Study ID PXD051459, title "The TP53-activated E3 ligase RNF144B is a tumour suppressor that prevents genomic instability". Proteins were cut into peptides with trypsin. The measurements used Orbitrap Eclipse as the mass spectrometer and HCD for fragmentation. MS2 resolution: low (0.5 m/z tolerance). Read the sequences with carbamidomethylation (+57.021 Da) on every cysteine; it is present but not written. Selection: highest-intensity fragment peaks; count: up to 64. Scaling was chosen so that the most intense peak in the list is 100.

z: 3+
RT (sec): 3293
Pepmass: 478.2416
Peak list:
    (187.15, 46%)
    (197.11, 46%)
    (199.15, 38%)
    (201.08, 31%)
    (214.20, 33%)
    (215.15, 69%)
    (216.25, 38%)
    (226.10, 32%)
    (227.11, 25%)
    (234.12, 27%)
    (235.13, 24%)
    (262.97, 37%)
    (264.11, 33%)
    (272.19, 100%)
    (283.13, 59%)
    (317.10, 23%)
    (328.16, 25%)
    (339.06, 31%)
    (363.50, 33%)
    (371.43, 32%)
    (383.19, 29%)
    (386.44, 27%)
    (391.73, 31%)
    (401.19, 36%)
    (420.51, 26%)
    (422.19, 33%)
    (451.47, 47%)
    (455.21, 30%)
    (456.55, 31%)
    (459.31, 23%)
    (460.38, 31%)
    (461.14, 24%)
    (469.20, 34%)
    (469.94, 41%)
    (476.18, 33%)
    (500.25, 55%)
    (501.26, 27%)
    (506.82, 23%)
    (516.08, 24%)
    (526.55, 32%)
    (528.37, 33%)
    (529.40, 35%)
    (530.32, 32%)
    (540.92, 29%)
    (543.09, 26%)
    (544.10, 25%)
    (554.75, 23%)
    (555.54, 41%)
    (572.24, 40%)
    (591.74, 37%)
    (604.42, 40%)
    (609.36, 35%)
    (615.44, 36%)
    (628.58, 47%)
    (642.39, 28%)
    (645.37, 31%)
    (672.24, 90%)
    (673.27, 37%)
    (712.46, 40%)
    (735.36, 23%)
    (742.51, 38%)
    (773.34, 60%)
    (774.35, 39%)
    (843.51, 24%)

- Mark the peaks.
  272.19 is y2; 401.19 is y3; 500.25 is y4; 672.24 is y6; 773.34 is y7; 609.36 is y11^2+; 383.19 is y3-H2O; 673.27 is y6 isotope; 774.35 is y7 isotope

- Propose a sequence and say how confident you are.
  GGTLMTVTGDVEPR
Confidence: very strong